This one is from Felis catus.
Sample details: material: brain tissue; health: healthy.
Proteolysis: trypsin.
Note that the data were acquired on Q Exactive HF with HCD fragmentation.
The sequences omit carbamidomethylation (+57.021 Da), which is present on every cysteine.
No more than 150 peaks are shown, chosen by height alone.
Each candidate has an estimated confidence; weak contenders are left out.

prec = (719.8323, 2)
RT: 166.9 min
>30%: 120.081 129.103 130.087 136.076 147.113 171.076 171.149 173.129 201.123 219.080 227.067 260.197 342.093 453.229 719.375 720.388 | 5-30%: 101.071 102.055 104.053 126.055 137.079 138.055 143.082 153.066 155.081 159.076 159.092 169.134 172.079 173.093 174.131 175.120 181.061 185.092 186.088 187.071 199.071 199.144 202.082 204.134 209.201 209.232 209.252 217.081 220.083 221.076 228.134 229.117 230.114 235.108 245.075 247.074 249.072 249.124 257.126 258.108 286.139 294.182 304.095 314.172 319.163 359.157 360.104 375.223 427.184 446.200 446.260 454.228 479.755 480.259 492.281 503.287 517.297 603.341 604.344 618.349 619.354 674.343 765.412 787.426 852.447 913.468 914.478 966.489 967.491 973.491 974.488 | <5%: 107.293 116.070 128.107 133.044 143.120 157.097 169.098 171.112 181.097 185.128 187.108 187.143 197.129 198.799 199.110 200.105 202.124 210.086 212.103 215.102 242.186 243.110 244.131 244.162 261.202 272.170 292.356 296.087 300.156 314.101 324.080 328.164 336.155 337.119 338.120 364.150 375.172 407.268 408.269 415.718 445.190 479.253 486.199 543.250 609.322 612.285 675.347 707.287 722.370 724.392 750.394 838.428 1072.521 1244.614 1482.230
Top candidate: EDDLNSFTAADLK (0.99)
PTMs: none; Mass error: -8.5 ppm; Bonds covered: 11 of 12; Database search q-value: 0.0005; From protein: Leukotriene A(4) hydrolase (LTA4H, A0ABI7XWI5); Organism: Felis catus; Precursor neutral mass: 1437.650 Da
Ions assigned: y1 (147.113), y2 (260.197), y3 (375.223), y4 (446.260), y5 (517.297), y6 (618.349), y7 (765.412), y8 (852.447), y9 (966.489), b2 (245.075), b3 (360.104), y1-H2O (129.103), y1-NH3 (130.087), y2-H2O (242.186), b2-H2O (227.067), b3-H2O (342.093), a1 (102.055), a2 (217.081), int. TAA (244.131), int. AAD (258.108), int. ADL (300.156), int. SFT (336.155), int. TAAD (359.157), immonium F (120.081), y2 iso1 (261.202), y6 iso1 (619.354), y9 iso1 (967.491)